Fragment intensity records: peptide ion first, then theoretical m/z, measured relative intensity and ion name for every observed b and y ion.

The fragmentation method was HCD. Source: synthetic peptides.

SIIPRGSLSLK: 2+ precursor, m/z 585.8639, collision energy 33
147.1128: 7529 [y1]
201.1234: 6547 [b2]
260.1969: 2208 [y2]
314.2074: 693 [b3]
347.2289: 1188 [y3]
356.2110: 157 [b7++]
411.2602: 123 [b4]
429.2638: 2973 [y8++]
456.2691: 130 [b9++]
460.3130: 165 [y4]
485.8058: 2702 [y9++]
542.3478: 514 [y10++]
567.3613: 453 [b5]
604.3665: 370 [y6]
624.3828: 348 [b6]
711.4148: 2225 [b7]
760.4676: 260 [y7]
824.4988: 2741 [b8]
857.5203: 9999 [y8]
911.5309: 8686 [b9]
970.6044: 3918 [y9]
1024.6150: 4394 [b10]

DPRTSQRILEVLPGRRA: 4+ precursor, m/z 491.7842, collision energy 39
246.1561: 1141 [y2]
278.6693: 1916 [y5++]
335.2114: 1247 [y6++]
384.7456: 8110 [y7++]
427.2701: 567 [y11+++]
449.2669: 6152 [y8++]
459.2786: 5912 [y4]
498.9669: 1473 [y13+++]
505.8089: 9999 [y9++]
532.6495: 6601 [y14+++]
556.3314: 3440 [y5]
562.3510: 5161 [y10++]
573.6602: 1305 [b15+++]
598.8228: 902 [b10++]

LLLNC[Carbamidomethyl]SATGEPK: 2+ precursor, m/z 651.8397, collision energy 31
147.1128: 797 [y1]
227.1754: 9804 [b2]
244.1656: 6044 [y2]
340.2595: 949 [b3]
373.2082: 234 [y3]
425.1922: 761 [y8++]
430.2296: 1462 [y4]
454.3024: 626 [b4]
482.2137: 460 [y9++]
531.2773: 1992 [y5]
538.7557: 984 [y10++]
602.3144: 2065 [y6]
689.3464: 4387 [y7]
849.3771: 5395 [y8]
963.4200: 9999 [y9]
1076.5040: 8969 [y10]
1189.5881: 729 [y11]

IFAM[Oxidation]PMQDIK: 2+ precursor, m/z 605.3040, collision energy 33
147.1128: 1074 [y1]
260.1969: 2042 [y2]
261.1598: 3884 [b2]
332.1969: 3025 [b3]
366.1915: 317 [y6++]
375.2238: 611 [y3]
439.7092: 710 [y7++]
475.2277: 128 [y8++]
479.2323: 605 [b4]
503.2824: 757 [y4]
548.7619: 279 [y9++]
634.3229: 460 [y5]
731.3756: 9999 [y6]
878.4110: 1247 [y7]
949.4482: 2700 [y8]
1096.5166: 643 [y9]